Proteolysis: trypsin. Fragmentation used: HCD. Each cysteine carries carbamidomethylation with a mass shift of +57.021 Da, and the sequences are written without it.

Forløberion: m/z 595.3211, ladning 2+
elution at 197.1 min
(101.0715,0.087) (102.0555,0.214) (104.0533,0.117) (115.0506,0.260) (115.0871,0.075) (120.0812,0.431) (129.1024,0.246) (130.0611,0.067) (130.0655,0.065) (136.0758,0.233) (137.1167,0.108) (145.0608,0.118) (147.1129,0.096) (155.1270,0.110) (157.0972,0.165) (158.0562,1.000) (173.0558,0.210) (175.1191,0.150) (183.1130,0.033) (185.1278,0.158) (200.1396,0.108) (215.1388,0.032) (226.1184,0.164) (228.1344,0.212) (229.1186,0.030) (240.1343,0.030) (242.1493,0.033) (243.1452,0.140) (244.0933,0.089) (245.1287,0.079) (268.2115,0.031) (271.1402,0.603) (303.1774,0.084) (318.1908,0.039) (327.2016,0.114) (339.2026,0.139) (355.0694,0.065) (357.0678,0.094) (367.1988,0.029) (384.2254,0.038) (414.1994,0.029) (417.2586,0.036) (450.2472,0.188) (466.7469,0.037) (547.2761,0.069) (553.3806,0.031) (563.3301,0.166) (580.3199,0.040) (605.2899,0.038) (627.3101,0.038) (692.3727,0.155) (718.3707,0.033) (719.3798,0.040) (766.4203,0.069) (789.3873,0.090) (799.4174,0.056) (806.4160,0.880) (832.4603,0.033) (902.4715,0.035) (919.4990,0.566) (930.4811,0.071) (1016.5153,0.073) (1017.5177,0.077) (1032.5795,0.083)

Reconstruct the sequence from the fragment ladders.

The precursor at m/z 595.3211 with charge 2+ has a neutral mass of 1188.628 Da.

y series (read from the C-terminus; start 19.018, water plus a proton):
y1 175.1191: +156.1013 = R
y2 303.1774: +128.0583 = Q
y3 450.2472: +147.0698 = F
y4 563.3301: +113.0829 = L/I
y5 692.3727: +129.0426 = E
y6 806.4160: +114.0433 = N
y7 919.4990: +113.0830 = L/I
y8 1032.5795: +113.0805 = L/I
What is left from the last y ion to MH+: 157.06 = N with the terminal +43.01

The b-ion series, read from the N-terminus, with a start of 1.007 (one proton):
b1 158.0562: +157.0489 = N with the terminal +43.01
b2 271.1402: +113.0840 = L/I
b3 384.2254: +113.0852 = L/I
b5 627.3101: +243.0847 = a mass that would fit D + Q, or E + N, or G + W

For the matched peptide, (+43.01)-NILNELFQR, the calculated mass is 1188.625 Da. The ladders do not distinguish L from I.

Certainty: 0.99
Explained peaks:
m/z 175.1191: y(1)
m/z 303.1774: y(2)
m/z 450.2472: y(3)
m/z 563.3301: y(4)
m/z 692.3727: y(5)
m/z 806.4160: y(6)
m/z 919.4990: y(7)
m/z 1032.5795: y(8)
m/z 158.0562: b(1)
m/z 271.1402: b(2)
m/z 384.2254: b(3)
m/z 627.3101: b(5)
m/z 789.3873: y(6)-NH3
m/z 902.4715: y(7)-NH3
m/z 367.1988: b(3)-NH3
m/z 130.0611: a(1)
m/z 243.1452: a(2)
m/z 200.1396: int. LN-CO
m/z 228.1344: int. LN
m/z 244.0933: int. NE
m/z 101.0715: Imm-Q
m/z 102.0555: Imm-E
m/z 120.0812: Imm-F